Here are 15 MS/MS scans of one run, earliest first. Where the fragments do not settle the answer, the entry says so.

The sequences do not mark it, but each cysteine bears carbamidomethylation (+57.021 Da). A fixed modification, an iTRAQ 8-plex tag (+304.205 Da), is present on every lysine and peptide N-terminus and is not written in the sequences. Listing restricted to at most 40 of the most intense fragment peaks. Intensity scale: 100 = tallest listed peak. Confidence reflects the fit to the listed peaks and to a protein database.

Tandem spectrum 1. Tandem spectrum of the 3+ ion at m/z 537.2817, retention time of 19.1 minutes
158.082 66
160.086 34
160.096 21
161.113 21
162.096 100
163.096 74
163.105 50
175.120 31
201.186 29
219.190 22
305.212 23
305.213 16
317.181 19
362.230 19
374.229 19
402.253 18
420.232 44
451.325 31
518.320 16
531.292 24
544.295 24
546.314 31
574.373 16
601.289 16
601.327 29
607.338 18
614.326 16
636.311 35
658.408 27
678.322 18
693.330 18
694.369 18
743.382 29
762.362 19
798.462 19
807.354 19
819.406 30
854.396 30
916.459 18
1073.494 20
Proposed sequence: TGSGSPFAGNSPAR
Confidence: tentative
Fragment matches: 175.12 is y1 | 305.21 is tag ion | 544.30 is y5 | 607.34 is b4 | 694.37 is b5 | 819.41 is y8 | 916.46 is y9

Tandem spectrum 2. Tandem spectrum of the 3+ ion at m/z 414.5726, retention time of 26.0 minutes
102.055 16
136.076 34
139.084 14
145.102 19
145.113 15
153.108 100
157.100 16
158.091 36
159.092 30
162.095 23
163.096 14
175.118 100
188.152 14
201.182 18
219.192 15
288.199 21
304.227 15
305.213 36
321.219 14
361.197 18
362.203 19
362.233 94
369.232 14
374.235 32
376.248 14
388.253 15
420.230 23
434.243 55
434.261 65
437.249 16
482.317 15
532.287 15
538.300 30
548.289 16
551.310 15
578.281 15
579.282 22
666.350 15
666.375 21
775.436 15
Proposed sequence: GLTQSYLR
Confidence: fair
Fragment matches: 136.08 is imm. Y | 158.09 is y1-NH3 | 175.12 is y1 | 288.20 is y2 | 305.21 is tag ion | 362.23 is b1 | 434.24 is y3-NH3 | 538.30 is y4 | 666.35 is y5

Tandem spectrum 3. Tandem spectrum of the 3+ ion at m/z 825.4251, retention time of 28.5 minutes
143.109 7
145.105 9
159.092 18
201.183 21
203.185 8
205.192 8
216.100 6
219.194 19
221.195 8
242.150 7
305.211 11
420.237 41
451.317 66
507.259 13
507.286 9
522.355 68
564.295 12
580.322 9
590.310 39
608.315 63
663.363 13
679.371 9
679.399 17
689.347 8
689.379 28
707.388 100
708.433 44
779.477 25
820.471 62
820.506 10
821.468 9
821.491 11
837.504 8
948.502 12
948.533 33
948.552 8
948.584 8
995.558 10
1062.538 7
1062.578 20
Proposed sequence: not identified

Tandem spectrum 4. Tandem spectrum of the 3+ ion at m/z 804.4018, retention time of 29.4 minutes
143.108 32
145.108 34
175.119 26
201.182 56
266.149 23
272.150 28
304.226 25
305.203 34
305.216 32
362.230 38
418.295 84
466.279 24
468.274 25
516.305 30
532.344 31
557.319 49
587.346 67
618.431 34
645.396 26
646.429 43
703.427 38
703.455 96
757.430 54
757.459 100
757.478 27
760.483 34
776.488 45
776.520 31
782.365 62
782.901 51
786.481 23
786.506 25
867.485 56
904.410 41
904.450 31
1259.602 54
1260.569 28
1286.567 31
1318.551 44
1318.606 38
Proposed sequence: no peptide assigned

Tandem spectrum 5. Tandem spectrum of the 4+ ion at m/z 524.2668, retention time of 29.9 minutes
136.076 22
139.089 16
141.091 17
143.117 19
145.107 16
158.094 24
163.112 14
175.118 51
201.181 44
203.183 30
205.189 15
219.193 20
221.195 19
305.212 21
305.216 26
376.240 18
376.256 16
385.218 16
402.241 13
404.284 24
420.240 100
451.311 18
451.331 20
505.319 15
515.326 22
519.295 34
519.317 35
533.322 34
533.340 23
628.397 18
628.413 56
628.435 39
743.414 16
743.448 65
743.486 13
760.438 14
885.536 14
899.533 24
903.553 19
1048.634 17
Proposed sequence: no confident match

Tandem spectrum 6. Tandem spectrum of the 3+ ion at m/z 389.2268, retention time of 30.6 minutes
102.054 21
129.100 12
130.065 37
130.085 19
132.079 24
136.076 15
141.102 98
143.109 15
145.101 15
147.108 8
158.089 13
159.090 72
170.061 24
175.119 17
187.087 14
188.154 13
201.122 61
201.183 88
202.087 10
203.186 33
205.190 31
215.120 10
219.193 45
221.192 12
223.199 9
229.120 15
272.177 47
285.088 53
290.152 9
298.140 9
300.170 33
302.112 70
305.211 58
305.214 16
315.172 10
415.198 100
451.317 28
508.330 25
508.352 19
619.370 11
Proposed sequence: GSRAAFPR
Confidence: speculative
Fragment matches: 175.12 is y1 | 272.18 is y2 | 305.21 is tag ion

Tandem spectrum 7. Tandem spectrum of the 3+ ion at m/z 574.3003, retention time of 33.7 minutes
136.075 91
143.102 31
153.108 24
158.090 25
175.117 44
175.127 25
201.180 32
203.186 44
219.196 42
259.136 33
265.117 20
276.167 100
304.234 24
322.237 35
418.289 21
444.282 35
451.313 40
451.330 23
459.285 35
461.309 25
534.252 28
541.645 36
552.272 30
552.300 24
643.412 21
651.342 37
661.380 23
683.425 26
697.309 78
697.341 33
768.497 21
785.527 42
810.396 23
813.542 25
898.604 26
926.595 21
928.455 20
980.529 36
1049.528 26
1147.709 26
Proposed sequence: not identified

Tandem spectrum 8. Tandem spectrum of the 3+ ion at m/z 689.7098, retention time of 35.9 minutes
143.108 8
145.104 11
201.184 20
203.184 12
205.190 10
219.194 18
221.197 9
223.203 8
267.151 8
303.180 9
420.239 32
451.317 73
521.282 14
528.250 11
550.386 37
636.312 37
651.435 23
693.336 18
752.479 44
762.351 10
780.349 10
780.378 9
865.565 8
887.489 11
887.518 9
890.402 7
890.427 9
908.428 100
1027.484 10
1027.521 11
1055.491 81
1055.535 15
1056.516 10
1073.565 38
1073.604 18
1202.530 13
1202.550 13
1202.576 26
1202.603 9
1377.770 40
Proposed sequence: DTNGSQFFITTVK picked at isotope +1
Confidence: good
Intensity explained: 28%
Fragment matches: 420.24 is b1 | 451.32 is y1 | 521.28 is b2 | 550.39 is y2 | 651.44 is y3 | 752.48 is y4 | 762.35 is b5-NH3 | 865.57 is y5

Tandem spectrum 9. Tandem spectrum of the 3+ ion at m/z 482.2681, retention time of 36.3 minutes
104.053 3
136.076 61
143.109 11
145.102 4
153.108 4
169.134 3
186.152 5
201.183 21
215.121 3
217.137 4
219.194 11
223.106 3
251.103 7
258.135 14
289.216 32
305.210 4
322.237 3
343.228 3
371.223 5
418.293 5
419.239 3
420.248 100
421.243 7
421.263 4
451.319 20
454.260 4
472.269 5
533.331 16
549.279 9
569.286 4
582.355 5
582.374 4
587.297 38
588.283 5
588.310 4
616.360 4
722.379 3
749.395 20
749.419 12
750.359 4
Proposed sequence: ISEDTGSK
Confidence: tentative
Fragment matches: 305.21 is tag ion | 418.29 is b1 | 451.32 is y1 | 616.36 is b3-H2O | 749.40 is b4

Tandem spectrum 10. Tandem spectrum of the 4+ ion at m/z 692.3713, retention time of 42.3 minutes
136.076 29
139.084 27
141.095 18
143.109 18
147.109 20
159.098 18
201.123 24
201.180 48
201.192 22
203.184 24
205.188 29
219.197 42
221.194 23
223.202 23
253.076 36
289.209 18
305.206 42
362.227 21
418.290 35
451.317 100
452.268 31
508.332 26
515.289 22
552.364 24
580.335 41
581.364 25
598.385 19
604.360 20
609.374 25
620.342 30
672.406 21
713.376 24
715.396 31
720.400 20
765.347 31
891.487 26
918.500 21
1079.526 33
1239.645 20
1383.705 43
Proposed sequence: not identified

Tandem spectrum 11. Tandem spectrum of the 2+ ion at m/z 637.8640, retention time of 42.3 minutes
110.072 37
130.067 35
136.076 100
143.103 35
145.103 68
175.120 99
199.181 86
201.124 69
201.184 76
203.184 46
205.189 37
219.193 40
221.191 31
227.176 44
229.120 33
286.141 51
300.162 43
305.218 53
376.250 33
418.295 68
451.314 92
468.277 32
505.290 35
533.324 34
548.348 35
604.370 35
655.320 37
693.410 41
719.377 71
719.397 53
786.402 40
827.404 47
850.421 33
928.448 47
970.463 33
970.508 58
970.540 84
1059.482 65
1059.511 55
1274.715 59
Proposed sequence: ALGFMYIR
Confidence: tentative
Fragment matches: 136.08 is imm. Y | 175.12 is y1 | 376.25 is b1 | 786.40 is y6 | 1274.72 is parent

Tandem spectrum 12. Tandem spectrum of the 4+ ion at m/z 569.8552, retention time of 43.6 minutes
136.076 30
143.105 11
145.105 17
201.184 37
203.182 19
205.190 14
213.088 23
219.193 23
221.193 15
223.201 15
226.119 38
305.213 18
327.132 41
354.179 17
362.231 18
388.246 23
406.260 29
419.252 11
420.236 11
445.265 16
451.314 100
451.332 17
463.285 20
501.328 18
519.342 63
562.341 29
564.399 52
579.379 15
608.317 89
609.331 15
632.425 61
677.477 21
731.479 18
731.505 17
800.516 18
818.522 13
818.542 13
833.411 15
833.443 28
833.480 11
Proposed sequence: no peptide assigned

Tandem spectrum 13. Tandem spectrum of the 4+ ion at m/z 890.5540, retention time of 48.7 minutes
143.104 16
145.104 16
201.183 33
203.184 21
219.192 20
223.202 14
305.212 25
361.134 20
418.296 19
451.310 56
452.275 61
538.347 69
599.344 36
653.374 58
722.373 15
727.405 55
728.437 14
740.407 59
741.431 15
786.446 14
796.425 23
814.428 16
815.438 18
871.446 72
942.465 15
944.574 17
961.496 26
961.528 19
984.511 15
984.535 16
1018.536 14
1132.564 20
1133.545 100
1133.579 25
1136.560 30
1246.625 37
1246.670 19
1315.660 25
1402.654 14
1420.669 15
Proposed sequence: no peptide assigned

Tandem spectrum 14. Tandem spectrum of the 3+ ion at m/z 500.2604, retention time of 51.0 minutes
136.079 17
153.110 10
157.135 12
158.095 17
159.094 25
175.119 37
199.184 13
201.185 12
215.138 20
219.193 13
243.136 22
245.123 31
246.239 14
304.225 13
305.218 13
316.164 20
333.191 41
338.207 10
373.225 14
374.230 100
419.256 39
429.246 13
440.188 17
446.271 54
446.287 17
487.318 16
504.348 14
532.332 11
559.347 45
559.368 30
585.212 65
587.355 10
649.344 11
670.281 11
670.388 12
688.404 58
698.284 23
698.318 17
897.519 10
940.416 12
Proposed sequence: no reliable match

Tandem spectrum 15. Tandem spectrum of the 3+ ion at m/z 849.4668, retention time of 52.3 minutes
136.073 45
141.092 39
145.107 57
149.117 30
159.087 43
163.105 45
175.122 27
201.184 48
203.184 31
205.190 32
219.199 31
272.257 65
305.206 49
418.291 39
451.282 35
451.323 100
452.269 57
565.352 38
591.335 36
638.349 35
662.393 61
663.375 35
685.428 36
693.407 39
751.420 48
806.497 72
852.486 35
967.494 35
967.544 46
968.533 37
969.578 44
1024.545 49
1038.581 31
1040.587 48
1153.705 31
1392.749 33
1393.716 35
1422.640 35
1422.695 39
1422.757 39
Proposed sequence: LFLAGYDPTPTMRDVNK
Confidence: tentative
Fragment matches: 136.07 is imm. Y | 418.29 is b1 | 565.35 is y2 | 806.50 is b5 | 969.58 is b6

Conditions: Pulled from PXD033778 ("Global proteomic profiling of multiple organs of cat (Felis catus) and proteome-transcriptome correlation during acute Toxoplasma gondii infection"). The origin of the sample is Felis catus. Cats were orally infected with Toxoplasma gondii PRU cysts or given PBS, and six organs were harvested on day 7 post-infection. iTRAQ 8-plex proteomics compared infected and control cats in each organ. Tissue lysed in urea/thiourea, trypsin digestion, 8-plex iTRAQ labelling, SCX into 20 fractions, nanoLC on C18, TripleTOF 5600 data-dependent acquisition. Experimental condition: time: 7 days post-infection. Proteins were cut into peptides with trypsin. Which instrument? TripleTOF 5600.